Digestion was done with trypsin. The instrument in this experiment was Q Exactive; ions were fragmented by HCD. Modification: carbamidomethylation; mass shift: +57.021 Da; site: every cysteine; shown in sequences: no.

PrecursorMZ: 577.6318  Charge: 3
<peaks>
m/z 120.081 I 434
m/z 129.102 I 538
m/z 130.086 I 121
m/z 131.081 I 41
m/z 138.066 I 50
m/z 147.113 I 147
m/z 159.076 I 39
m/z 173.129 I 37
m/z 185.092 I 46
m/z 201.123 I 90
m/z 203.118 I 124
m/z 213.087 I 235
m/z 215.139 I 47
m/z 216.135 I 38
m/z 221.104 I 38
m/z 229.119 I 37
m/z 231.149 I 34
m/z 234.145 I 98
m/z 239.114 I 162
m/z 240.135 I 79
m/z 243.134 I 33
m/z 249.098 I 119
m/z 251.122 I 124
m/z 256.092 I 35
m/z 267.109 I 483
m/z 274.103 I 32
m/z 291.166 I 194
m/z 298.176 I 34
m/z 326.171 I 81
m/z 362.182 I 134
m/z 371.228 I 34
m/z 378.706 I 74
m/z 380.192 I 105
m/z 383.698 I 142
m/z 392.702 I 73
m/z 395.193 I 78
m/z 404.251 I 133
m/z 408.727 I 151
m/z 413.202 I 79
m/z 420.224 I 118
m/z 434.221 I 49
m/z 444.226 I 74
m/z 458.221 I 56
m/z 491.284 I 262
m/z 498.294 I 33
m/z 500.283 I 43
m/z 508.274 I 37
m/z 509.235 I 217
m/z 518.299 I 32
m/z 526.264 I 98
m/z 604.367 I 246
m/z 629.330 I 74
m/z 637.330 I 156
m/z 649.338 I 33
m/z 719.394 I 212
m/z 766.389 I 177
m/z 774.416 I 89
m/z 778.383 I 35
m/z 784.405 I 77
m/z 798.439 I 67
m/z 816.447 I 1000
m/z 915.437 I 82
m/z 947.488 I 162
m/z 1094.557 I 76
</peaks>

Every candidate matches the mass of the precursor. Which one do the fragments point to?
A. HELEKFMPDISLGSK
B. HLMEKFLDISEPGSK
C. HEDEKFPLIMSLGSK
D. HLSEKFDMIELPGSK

Answer: A (HELEKFMPDISLGSK).

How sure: very strong, 99%
Interpreted peaks: 147.113 (y1 +K) | 234.145 (y2 +S) | 291.166 (y3 +G) | 404.251 (y4 +L) | 491.284 (y5 +S) | 604.367 (y6 +I) | 719.394 (y7 +D) | 816.447 (y8 +P) | 408.727 (y8^2) | 947.488 (y9 +M) | 1094.557 (y10 +F) | 267.109 (b2 +HE) | 380.192 (b3 +L) | 509.235 (b4 +E) | 637.330 (b5 +K) | 784.405 (b6 +F) | 392.702 (b6^2) | 915.437 (b7 +M) | 458.221 (b7^2) | 129.102 (y1-H2O) | 130.086 (y1-NH3) | 216.135 (y2-H2O) | 798.439 (y8-H2O) | 249.098 (b2-H2O) | 362.182 (b3-H2O) | 766.389 (b6-H2O) | 383.698 (b6-H2O^2) | 239.114 (a2) | 173.129 (internal IS-CO) | 185.092 (internal PD-CO) | 201.123 (internal IS) | 213.087 (internal PD) | 215.139 (internal EL-CO) | 229.119 (internal DI) | 243.134 (internal EL) | 326.171 (internal PDI) | 371.228 (internal LEK) | 413.202 (internal PDIS) | 518.299 (internal LEKF) | 120.081 (imm F)